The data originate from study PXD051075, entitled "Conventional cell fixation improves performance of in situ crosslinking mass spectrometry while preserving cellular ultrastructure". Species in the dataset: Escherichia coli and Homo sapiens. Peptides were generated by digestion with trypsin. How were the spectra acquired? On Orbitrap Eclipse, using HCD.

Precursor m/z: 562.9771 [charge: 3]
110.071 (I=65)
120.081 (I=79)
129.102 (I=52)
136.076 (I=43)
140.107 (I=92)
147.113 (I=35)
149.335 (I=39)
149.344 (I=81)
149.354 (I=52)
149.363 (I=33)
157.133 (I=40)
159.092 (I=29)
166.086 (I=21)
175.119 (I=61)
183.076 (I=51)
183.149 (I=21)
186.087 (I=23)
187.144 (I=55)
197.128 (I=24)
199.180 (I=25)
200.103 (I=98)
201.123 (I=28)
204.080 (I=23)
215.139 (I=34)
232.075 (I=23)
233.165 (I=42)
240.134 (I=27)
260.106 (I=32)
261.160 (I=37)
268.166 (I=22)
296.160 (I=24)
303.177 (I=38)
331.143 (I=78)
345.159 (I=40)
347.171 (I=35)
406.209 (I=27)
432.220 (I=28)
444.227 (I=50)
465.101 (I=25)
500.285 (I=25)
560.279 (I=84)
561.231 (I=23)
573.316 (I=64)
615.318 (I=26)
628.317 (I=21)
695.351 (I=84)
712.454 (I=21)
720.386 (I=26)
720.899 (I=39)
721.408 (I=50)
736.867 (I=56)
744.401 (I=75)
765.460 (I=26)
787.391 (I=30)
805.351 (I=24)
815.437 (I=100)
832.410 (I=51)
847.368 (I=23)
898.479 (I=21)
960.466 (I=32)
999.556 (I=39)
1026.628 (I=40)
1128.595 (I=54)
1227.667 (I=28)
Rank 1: AQFLVEK[Propionyl]AK[Propionyl]QEQR
Confidence in the match: strong
Modifications: propionylation on K7 and propionylation on K9 | Molecular formula: C75H123N21O23 | Error: -0.4 ppm | Backbone bonds with an ion: 11 of 12 | Source protein: Prohibitin-2 (PHB2, Q99623) | Position in protein: 210-222 | Protein's organism: Homo sapiens
Matched peaks: y6 at 815.437; b2 at 200.103; y4 at 560.279; immonium F at 120.081; y5 at 744.401; y1 at 175.119; y8 at 1128.595; b2-17 at 183.076; y7 at 999.556; y2 at 303.177; b3 at 347.171; y9 at 1227.667; y3 at 432.220; y7^2 at 500.285